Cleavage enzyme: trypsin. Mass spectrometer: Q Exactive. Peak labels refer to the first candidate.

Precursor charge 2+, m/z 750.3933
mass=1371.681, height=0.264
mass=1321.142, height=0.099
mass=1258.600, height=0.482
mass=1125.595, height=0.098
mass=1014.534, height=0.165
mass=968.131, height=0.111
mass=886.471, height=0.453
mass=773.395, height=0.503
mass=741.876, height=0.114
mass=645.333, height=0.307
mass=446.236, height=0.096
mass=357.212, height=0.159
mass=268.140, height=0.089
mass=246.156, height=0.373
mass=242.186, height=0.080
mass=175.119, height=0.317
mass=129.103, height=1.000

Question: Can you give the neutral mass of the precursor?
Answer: That works out to 1498.772 Da: (m/z − 1.00728) × 2.

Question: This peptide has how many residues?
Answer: Residue count: 13.

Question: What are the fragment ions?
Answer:
175.119  y1
242.186  b2
246.156  y2
357.212  b3
446.236  y4
645.333  y6
741.876  precursor-NH3++
773.395  y7
886.471  y8
1014.534  y9
1125.595  b10
1258.600  y11
1371.681  y12

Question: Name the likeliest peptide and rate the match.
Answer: KLDEQLQAQAEAR
Match probability: 99%

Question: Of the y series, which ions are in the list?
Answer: y1, y2, y4, y6, y7, y8, y9, y11 and y12.

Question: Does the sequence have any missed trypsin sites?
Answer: No cut occurred after K1, so the count is 1.